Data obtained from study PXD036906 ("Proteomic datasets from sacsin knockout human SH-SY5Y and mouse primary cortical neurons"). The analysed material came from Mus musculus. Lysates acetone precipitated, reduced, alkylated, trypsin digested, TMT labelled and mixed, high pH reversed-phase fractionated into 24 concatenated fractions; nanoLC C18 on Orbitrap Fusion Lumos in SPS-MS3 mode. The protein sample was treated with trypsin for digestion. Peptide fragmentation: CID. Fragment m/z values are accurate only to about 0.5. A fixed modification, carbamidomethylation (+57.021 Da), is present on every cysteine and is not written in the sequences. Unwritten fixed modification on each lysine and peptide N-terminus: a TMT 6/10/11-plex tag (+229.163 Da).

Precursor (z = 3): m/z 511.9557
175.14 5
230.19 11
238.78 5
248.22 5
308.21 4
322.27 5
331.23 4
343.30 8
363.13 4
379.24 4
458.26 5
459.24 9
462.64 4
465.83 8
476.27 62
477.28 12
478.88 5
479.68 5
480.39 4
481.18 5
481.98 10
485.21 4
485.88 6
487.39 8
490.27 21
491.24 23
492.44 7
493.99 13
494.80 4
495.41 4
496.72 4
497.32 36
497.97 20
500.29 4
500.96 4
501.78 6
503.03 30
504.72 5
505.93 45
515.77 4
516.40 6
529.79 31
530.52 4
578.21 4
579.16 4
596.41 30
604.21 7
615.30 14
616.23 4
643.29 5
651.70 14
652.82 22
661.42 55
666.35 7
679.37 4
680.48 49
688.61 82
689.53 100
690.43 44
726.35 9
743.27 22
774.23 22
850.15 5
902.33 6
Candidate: LCTGLQRPFGR 0.99
Modified residues: only the fixed ones; Formula: C64[13C]4H113N20[15N]O17S; Theoretical neutral mass: 1532.8449 Da; Mass error: +0.3 ppm; Intensity explained: 45%; Backbone bonds with an ion: 10 of 10; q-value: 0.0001; From protein: Anoctamin-8 (Ano8, Q6PB70); Residues: 782-792; Protein's organism: Mus musculus; Order taken from the database: none
Peak labels: 175.14 is y1 | 343.30 is b1 | 459.24 is y4-NH3 | 465.83 is y8++ | 476.27 is y4 | 477.28 is y4 M+1 | 485.21 is b2-H2O | 503.03 is b2 | 505.93 is parent-H2O+++ | 516.40 is y9++ | 529.79 is b7++ | 578.21 is b8++ | 596.41 is y10++ | 604.21 is b3 | 615.30 is y5-NH3 | 616.23 is y5-NH3 M+1 | 651.70 is b9++ | 661.42 is b4 | 680.48 is b10++ | 743.27 is y6-NH3 | 774.23 is b5 | 902.33 is b6